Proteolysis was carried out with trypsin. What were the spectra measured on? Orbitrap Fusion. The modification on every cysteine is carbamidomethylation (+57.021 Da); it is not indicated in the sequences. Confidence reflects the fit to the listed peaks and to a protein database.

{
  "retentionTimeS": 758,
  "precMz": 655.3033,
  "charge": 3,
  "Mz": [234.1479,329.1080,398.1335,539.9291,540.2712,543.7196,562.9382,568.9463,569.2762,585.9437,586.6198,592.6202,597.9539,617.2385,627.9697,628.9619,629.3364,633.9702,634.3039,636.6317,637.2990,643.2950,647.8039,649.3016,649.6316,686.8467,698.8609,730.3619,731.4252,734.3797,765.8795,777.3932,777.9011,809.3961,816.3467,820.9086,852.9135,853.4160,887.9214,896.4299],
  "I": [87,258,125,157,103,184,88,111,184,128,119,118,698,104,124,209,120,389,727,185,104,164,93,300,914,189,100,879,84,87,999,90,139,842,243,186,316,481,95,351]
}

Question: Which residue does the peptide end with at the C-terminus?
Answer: K (lysine).

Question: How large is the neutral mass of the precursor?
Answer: Evaluating 3 × (m/z − 1.00728) gives 1962.888 Da.

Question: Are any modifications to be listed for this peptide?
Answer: Yes, it has oxidation on M12.

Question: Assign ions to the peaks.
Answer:
234.1479,y_2
731.4252,y_7
629.3364,y_11(2+)
686.8467,y_12(2+)
730.3619,y_13(2+)
765.8795,y_14(2+)
809.3961,y_15(2+)
852.9135,y_16(2+)
568.9463,y_16(3+)
896.4299,y_17(2+)
597.9539,y_17(3+)
543.7196,b_11(2+)
617.2385,b_12(2+)
816.3467,b_16(2+)
777.3932,y_15-CH4SO(2+)
820.9086,y_16-CH4SO(2+)
887.9214,y_17-NH3(2+)
329.1080,b_4-H2O
633.9702,p-CH4SO(3+)
649.3016,p-H2O(3+)
649.6316,p-NH3(3+)
569.2762,y_16(3+) 13C
634.3039,p-CH4SO(3+) 13C
777.9011,y_15-CH4SO(2+) 13C
853.4160,y_16(2+) 13C

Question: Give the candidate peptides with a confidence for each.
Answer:
#1 GDSSSASDNKHM[Oxidation]VEVAVSK (prob. 99%)